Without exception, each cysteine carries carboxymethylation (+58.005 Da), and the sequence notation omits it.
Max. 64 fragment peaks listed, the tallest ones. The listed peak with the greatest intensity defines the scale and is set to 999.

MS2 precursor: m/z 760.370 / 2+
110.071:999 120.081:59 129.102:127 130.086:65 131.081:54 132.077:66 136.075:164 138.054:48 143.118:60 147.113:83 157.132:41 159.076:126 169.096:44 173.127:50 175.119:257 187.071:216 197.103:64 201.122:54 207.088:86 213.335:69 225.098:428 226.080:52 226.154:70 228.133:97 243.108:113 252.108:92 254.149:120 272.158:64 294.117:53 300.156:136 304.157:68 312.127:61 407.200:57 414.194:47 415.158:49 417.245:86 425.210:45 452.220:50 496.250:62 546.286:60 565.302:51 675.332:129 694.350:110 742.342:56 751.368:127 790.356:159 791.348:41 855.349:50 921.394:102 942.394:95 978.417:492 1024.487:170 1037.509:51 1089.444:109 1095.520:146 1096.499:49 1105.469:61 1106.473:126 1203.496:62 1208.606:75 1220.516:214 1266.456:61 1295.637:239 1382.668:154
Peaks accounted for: 110.071 is Imm-H | 136.075 is Imm-Y | 173.127 is SL-CO internal | 175.119 is y1 | 197.103 is a2 | 201.122 is SL internal | 207.088 is b2-H2O | 225.098 is b2 | 228.133 is IN internal | 254.149 is SLA-H2O internal | 272.158 is SLA internal | 294.117 is b3-H2O | 312.127 is b3 | 407.200 is b4-H2O | 425.210 is b4 | 452.220 is y3 | 496.250 is b5 | 565.302 is y4 | 751.368 is p-H2O 2+ | 1024.487 is y8 | 1095.520 is y9 | 1208.606 is y10 | 1295.637 is y11 | 1382.668 is y12
Interpretation: HSSLAGCQIINYR
Certainty: 0.99
PTMs: only the fixed ones; Elemental formula: C64H102N20O21S; Theoretical neutral mass: 1518.7249 Da; Measured neutral mass: 1518.725 Da
Further peaks fit a co-eluting peptide: DAINQGMDEELER, 2+, precursor 760.34. Ions: 187.071 is b2 | 300.156 is b3 | 414.194 is b4 | 417.245 is y3 | 546.286 is y4 | 675.332 is y5 | 790.356 is y6 | 921.394 is y7 | 978.417 is y8 | 1106.473 is y9 | 1220.516 is y10

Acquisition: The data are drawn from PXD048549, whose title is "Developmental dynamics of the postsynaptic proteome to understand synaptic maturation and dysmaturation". The study covers Callithrix jacchus and Mus musculus. Peptides were generated by digestion with trypsin. Precursors were fragmented using HCD; instrument: Q Exactive HF-X.